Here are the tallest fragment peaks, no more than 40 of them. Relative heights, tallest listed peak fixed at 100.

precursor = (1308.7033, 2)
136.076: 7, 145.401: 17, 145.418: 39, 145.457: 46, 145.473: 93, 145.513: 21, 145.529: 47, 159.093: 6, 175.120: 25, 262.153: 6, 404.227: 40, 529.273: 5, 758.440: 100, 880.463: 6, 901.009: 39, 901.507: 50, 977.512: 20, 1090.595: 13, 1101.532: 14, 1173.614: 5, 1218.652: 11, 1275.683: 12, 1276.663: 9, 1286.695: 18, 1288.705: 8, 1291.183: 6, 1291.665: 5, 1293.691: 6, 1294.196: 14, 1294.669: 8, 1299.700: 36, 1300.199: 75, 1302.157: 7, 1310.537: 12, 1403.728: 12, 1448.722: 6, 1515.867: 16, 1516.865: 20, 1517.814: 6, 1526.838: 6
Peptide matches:
- VATWAASEGIDVLGRLPFSLEAASR [90%]
Mods: none | Matched intensity: 54% | Bonds covered: 8 of 24 | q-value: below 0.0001 | Protein's organism: Nitratidesulfovibrio vulgaris
Fragment annotation:
Imm-W 159.093
y1 175.120
y2 262.153
y4 404.227
y14²⁺ 758.440
y8 880.463
y17²⁺ 901.009
y17²⁺ iso1 901.507
y9 977.512
y10 1090.595
b11 1101.532
y12-NH3 1286.695
precursor-H2O²⁺ 1299.700
precursor-NH3²⁺ 1300.199
y14 1515.867
y14 iso1 1516.865

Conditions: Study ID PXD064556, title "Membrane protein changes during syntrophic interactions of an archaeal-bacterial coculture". The study's record names Nitratidesulfovibrio vulgaris str. Hildenborough and Methanococcus maripaludis S2. The proteins had been digested by trypsin. Which instrument and fragmentation? Orbitrap Exploris 480 and HCD.